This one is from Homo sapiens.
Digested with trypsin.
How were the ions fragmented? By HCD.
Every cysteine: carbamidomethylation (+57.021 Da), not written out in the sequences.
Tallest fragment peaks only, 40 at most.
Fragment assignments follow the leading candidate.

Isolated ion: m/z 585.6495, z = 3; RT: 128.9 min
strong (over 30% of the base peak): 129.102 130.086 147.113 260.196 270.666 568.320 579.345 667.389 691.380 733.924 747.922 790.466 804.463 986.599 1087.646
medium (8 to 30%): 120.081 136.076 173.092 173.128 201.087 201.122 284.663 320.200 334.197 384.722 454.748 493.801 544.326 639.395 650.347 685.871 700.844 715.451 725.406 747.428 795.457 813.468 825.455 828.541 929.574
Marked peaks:
  129.102 y(1)-18
  130.086 y(1)-17
  147.113 y(1)
  173.092 a(2)
  201.087 b(2)
  201.122 y(2)-17
  650.347 y(12)(2+)
  685.871 y(13)(2+)
ID: AEALAALQAANEDLRAK
P(correct): 90%
PTMs: none
Chemical formula: C74H127N23O26
Theoretical neutral mass: 1753.9323 Da
Error: -3.2 ppm
Share of listed intensity explained: 23%
Bonds covered: 4 of 16
From protein: Janus kinase and microtubule-interacting protein 3 (JAKMIP3, Q5VZ66)
Taxon: Homo sapiens
Observed mass: 1753.927 Da